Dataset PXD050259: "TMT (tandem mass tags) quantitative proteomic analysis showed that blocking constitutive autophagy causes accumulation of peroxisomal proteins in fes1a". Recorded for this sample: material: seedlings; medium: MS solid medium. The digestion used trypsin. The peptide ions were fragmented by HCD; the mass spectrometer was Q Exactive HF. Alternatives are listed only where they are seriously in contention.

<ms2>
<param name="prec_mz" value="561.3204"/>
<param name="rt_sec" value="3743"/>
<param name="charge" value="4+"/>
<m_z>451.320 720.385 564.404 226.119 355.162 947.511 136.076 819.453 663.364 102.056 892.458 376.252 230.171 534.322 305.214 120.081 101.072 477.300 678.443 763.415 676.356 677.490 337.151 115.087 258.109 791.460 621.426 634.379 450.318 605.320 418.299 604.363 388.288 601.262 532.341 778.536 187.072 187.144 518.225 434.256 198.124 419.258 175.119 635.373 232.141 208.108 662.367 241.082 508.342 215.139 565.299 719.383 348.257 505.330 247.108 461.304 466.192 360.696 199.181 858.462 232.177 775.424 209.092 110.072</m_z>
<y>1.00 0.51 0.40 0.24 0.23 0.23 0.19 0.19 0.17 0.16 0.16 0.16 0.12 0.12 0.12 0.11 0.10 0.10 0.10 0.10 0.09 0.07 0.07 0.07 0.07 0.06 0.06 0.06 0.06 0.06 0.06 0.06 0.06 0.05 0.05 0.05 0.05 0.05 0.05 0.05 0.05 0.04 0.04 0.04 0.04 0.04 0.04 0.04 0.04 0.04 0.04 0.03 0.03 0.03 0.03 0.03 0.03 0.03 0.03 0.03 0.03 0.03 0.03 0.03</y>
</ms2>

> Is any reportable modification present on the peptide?
Yes. Modification(s): a TMTpro tag on the N-terminus and a TMTpro tag on K15.

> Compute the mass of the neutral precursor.
2241.252 Da, which is the difference m/z − 1.00728 multiplied by 4.

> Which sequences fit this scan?
(+304.21)-ATGEGVQPQEYTLIK(+304.21)
Chance of being right: 0.99

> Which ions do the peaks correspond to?
mz,ion
451.32,y1+ +K(+304.21)
564.40,y2+ +I
677.49,y3+ +L
778.54,y4+ +T
376.25,b1+ +(+304.21)-A
477.30,b2+ +T
534.32,b3+ +G
663.36,b4+ +E
720.39,b5+ +G
819.45,b6+ +V
947.51,b7+ +Q
348.26,a1+
635.37,a4+
791.46,a6+
187.07,int(GE)
187.14,int(TL-CO)
198.12,int(QP-CO)
215.14,int(TL)
226.12,int(QP)
258.11,int(QE)
337.15,int(PQE-H2O)
355.16,int(PQE)
518.23,int(PQEY)
101.07,immonium Q
102.06,immonium E
136.08,immonium Y
305.21,tag ion